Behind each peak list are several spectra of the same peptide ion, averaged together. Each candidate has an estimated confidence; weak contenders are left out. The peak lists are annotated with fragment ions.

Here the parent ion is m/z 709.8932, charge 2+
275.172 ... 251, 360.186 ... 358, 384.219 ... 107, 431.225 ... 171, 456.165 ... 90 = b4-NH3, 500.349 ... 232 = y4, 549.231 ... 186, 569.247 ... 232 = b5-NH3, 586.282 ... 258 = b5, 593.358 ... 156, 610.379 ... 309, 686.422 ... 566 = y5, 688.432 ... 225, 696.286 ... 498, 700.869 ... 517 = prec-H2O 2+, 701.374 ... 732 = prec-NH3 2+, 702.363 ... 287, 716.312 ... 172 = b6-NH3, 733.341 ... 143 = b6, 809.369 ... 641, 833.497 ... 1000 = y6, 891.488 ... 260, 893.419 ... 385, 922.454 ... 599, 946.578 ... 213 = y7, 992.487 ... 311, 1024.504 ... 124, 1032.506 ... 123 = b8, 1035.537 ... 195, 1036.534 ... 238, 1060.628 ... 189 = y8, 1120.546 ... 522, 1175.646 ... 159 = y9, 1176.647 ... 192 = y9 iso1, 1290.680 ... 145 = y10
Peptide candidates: {"KDDNLFWLVLR": "99%"}
Chemical formula: C67H103N17O17 | Calculated monoisotopic mass: 1417.7718 Da | Explained intensity: 46% | Bonds covered: 8 of 10 | Order not shown by the fragments: V9-R11

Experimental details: Material from Zea mays was analysed. MS/MS fragmentation: CID.